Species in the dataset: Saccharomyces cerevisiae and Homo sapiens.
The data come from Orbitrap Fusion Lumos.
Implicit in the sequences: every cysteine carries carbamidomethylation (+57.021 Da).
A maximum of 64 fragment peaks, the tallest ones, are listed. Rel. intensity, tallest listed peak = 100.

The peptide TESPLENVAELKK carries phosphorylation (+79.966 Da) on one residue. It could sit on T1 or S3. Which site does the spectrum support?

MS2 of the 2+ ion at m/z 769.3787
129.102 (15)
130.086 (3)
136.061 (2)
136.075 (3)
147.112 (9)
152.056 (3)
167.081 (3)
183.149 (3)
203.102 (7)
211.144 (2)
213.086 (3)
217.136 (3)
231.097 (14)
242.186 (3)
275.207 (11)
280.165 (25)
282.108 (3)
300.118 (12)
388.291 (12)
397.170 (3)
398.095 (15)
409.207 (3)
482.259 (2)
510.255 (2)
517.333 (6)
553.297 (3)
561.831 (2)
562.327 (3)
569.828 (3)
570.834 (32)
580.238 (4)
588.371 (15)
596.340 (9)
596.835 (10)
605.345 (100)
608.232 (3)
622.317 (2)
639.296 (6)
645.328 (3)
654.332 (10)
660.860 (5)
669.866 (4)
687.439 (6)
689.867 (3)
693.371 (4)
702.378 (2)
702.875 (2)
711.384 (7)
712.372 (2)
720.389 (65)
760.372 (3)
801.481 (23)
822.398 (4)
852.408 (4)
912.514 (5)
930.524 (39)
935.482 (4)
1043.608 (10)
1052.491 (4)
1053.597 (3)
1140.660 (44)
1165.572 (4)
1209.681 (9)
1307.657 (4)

Modified at S3: TES[Phospho]PLENVAELKK. S3 accounts for b_2 at 231.097, y_11(2+) at 654.332 and y_11 at 1307.657, which T1 cannot do.

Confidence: 99%
Peak annotations: 129.102: y_1-H2O | 130.086: y_1-NH3 | 147.112: y_1 | 183.149: int PL-CO | 203.102: a_2 | 211.144: int PL | 213.086: b_2-H2O | 231.097: b_2 | 242.186: int LK | 275.207: y_2 | 300.118: b_3-H3PO4 | 388.291: y_3 | 397.170: b_4-H3PO4 | 398.095: b_3 | 510.255: b_5-H3PO4 | 517.333: y_4 | 553.297: int PLENV | 561.831: y_10-H2O(2+) | 562.327: y_10-H2O(2+) 13C | 570.834: y_10(2+) | 580.238: a_5 | 588.371: y_5 | 605.345: y_11-H3PO4(2+) | 608.232: b_5 | 639.296: b_6-H3PO4 | 645.328: y_11-H2O(2+) | 654.332: y_11(2+) | 669.866: y_12-H3PO4(2+) | 687.439: y_6 | 720.389: parent-H3PO4(2+) | 760.372: parent-H2O(2+) | 801.481: y_7 | 852.408: b_8-H3PO4 | 912.514: y_8-H2O | 930.524: y_8 | 1043.608: y_9 | 1052.491: b_10-H3PO4 | 1140.660: y_10 | 1165.572: b_11-H3PO4 | 1209.681: y_11-H3PO4 | 1307.657: y_11